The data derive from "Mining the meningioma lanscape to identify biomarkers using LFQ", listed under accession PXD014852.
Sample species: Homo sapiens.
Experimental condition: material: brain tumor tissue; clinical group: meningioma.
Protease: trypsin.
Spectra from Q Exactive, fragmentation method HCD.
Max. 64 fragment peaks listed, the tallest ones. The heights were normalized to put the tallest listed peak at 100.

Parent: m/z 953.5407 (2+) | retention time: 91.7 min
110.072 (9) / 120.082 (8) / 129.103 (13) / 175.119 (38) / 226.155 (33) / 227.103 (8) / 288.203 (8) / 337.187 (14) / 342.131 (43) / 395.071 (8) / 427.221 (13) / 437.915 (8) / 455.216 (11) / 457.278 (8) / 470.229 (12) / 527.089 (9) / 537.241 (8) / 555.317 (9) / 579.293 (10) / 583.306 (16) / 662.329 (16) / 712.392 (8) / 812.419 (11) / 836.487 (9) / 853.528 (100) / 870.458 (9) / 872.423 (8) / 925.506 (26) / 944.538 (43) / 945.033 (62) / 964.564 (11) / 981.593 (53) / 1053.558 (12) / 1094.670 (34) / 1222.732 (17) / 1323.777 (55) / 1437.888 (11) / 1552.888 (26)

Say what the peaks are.
y1 +R 175.119; y2 +L 288.203; y7 853.528; y8 +Q 981.593; y9 +I 1094.670; y10 +Q 1222.732; y11 +T 1323.777; b2 +KP 226.155; b4 +ED 470.229; b5 +I 583.306; b7 +TQ 812.419; b8 +I 925.506; b9 +Q 1053.558; y8-NH3 964.564; b3-H2O 337.187; a5 555.317; precursor-H2O++ 944.538; precursor-NH3++ 945.033; int PE 227.103; int PED 342.131; int PEDI 455.216

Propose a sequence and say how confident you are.
- KPEDITQIQPQQLVLR [99%]

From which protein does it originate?
Integrin beta-1 (ITGB1, P05556), residues 107 to 122.

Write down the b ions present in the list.
b2, b4, b5, b7, b8 and b9.